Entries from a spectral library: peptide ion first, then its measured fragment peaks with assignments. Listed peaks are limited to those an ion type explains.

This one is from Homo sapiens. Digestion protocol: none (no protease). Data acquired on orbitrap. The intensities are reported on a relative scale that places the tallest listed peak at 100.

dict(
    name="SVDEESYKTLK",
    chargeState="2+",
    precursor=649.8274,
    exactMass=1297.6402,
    peakList=[
    (1112.55,29,"y(9)"),
    (1094.54,3,"y(9)-H2O"),
    (997.52,5,"y(8)"),
    (868.48,10,"y(7)"),
    (739.43,15,"y(6)"),
    (652.40,5,"y(5)"),
    (556.77,2,"y(9) 2+"),
    (490.26,3,"y(8)-H2O 2+"),
    (489.34,8,"y(4)"),
    (480.24,5,"internal-SYKT"),
    (461.15,5,"internal-DEES"),
    (374.12,6,"internal-DEE"),
    (361.24,9,"y(3)"),
    (343.23,2,"y(3)-H2O"),
    (302.14,8,"b(3)"),
    (292.17,5,"internal-YK"),
    (260.20,3,"y(2)"),
    (245.08,11,"internal-DE"),
    (217.08,10,"internal-ES"),
    (215.10,2,"internal-VD"),
    (199.07,3,"internal-ES-H2O"),
    (189.09,3,"internal-ES-CO"),
    (187.11,19,"b(2)"),
    (159.11,100,"a(2)"),
    (147.11,10,"y(1)"),
    (136.08,8,"Y immonium"),
    (130.09,7,"y(1)-NH3"),
    (129.10,25,"y(1)-H2O")
]
)
Match confidence: almost certain

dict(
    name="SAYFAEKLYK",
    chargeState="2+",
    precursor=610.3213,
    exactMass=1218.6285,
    peakList=[
    (1061.57,7,"y(8)"),
    (898.50,27,"y(7)"),
    (751.43,23,"y(6)"),
    (680.40,7,"y(5)"),
    (551.35,6,"y(4)"),
    (511.22,2,"internal-YFAE"),
    (476.25,4,"internal-FAEK"),
    (442.27,9,"internal-AEKL"),
    (423.26,7,"y(3)"),
    (382.18,4,"internal-AYF"),
    (371.23,3,"internal-EKL"),
    (348.16,4,"internal-FAE"),
    (329.18,3,"internal-AEK"),
    (322.14,6,"b(3)"),
    (311.14,5,"internal-YF"),
    (310.18,10,"y(2)"),
    (283.14,13,"internal-YF-CO"),
    (258.15,5,"internal-EK"),
    (240.13,9,"internal-EK-H2O"),
    (235.11,2,"internal-AY"),
    (219.11,6,"internal-FA"),
    (207.11,5,"internal-AY-CO"),
    (191.12,2,"internal-FA-CO"),
    (159.08,10,"b(2)"),
    (147.11,9,"y(1)"),
    (136.08,100,"Y immonium"),
    (131.08,24,"a(2)"),
    (130.09,6,"y(1)-NH3"),
    (129.10,30,"y(1)-H2O"),
    (120.08,20,"F immonium")
]
)
Match confidence: almost certain